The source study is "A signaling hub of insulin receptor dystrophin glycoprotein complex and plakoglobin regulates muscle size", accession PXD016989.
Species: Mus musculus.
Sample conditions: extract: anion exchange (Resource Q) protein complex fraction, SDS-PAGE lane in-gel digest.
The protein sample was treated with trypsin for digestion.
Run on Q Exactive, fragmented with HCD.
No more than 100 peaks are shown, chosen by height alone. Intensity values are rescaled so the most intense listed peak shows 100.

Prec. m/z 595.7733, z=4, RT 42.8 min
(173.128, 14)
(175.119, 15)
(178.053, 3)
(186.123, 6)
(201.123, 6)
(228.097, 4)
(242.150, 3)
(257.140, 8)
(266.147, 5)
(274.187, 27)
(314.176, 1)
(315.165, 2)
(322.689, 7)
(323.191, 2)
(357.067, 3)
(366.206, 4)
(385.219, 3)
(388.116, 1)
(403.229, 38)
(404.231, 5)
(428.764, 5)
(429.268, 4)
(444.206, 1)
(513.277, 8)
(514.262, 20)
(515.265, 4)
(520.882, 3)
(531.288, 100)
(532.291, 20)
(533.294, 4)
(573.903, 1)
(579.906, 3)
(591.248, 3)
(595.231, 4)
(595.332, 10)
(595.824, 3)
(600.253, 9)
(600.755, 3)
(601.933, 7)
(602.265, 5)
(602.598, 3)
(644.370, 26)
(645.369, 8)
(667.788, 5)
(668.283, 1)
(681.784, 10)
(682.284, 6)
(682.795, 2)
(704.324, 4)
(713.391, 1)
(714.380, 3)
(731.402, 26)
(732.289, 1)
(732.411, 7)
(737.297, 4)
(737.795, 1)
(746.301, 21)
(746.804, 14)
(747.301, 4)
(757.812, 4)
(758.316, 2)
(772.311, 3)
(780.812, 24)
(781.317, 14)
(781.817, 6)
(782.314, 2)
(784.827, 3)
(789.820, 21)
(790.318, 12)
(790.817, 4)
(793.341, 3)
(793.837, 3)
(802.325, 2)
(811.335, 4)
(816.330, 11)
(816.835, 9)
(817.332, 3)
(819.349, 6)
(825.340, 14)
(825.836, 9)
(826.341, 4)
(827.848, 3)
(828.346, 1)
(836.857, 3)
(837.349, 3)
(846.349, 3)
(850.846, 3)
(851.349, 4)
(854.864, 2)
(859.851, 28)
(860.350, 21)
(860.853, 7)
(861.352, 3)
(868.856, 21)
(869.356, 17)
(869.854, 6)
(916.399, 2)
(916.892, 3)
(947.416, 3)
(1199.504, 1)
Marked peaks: 175.119 = y1, 274.187 = y2, 403.229 = y3, 531.288 = y4, 266.147 = y4++, 644.370 = y5, 322.689 = y5++, 731.402 = y6, 366.206 = y6++, 186.123 = b2, 315.165 = b3, 444.206 = b4, 591.248 = b5, 704.324 = b6, 819.349 = b7, 947.416 = b8, 1199.504 = b10, 600.253 = b10++, 681.784 = b11++, 746.301 = b12++, 789.820 = b13++, 825.340 = b14++, 868.856 = b15++, 385.219 = y3-H2O, 513.277 = y4-H2O, 514.262 = y4-NH3, 257.140 = y4-H2O++, 314.176 = y5-NH3++, 713.391 = y6-H2O, 714.380 = y6-NH3, 802.325 = b7-NH3, 737.297 = b12-H2O++, 780.812 = b13-H2O++, 816.330 = b14-H2O++, 859.851 = b15-H2O++, 916.399 = b16-H2O++, 173.128 = internal SL-CO, 201.123 = internal SL, 242.150 = internal LQ, 323.191 = y5++ isotope, 404.231 = y3 isotope, 515.265 = y4-NH3 isotope, 532.291 = y4 isotope, 533.294 = y4 2nd isotope, 600.755 = b10++ isotope, 645.369 = y5 isotope, 682.284 = b11++ isotope, 732.411 = y6 isotope, 737.795 = b12-H2O++ isotope, 746.804 = b12++ isotope, 747.301 = b12++ 2nd isotope, 781.317 = b13-H2O++ isotope, 781.817 = b13-H2O++ 2nd isotope, 782.314 = b13-H2O++ 3rd isotope, 790.318 = b13++ isotope, 790.817 = b13++ 2nd isotope, 816.835 = b14-H2O++ isotope, 817.332 = b14-H2O++ 2nd isotope, 825.836 = b14++ isotope, 826.341 = b14++ 2nd isotope, 860.350 = b15-H2O++ isotope, 860.853 = b15-H2O++ 2nd isotope, 861.352 = b15-H2O++ 3rd isotope, 869.356 = b15++ isotope, 869.854 = b15++ 2nd isotope, 916.892 = b16-H2O++ isotope
Best hit: GKEEM(+15.99)LN(+0.98)QHDYESASLQEVR
Estimated confidence: fairly confident, 95%
PTMs: oxidation on M5 and deamidation on N7 | Precursor mass error: -0.3 ppm | Intensity explained: 87% | Stretches of unproven order: G1-K2, H9-D10